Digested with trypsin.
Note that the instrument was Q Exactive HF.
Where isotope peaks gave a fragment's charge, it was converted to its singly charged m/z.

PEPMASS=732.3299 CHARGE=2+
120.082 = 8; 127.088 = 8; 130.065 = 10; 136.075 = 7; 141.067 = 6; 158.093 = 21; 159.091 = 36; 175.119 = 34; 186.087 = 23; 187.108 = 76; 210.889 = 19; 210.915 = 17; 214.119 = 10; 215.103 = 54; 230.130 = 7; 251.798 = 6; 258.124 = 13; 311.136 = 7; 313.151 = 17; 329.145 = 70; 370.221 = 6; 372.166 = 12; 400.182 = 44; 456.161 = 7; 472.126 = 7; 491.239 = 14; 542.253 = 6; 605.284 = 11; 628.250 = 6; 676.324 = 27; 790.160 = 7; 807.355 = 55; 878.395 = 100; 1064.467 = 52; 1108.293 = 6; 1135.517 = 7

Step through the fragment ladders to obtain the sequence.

The precursor m/z of 732.3299 at charge 2+ translates to a neutral mass of 1462.645 Da.

We read the y series from the C-terminus, starting from water plus a proton (19.018):
y1 175.119: +156.101 = R
y(n) 491.239: +316.120 = a gap consistent with C(+57.02) + R
y(n) 605.284: +114.045 = N
y(n) 676.324: +71.040 = A
y(n) 807.355: +131.031 = M
y(n) 878.395: +71.040 = A
y(n) 1064.467: +186.072 = W
y(n) 1135.517: +71.050 = A
What remains between the final y ion and the whole peptide (MH+)? 328.14 = a gap, left open

The b ladder begins at 1.007 (a proton) and is read from the N-terminus:
b2 215.103: +214.096 = a gap consistent with D + V
b3 329.145: +114.042 = N
b4 400.182: +71.037 = A

These steps get as far as {214.096}NAWAMAN{316.120}R, leaving the gaps open.

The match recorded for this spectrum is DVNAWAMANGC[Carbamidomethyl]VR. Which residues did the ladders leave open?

DV accounts for the 214.096 gap (calc. 214.095).
GC[Carbamidomethyl]V accounts for the 316.120 gap (calc. 316.121).
Peptide mass: 1462.645 Da (calculated).

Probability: 99%
Annotation: {"y1-NH3": 158.09, "Imm-W": 159.09, "y1": 175.12, "internal-NA": 186.09, "a2": 187.11, "internal-VN": 214.12, "b2": 215.10, "internal-AW-CO": 230.13, "internal-AW": 258.12, "b3-H2O": 311.14, "b3": 329.15, "internal-NAW": 372.17, "b4": 400.18, "y4": 491.24, "y5": 605.28, "y6": 676.32, "y7": 807.36, "y8": 878.40, "y9": 1064.47, "y10": 1135.52}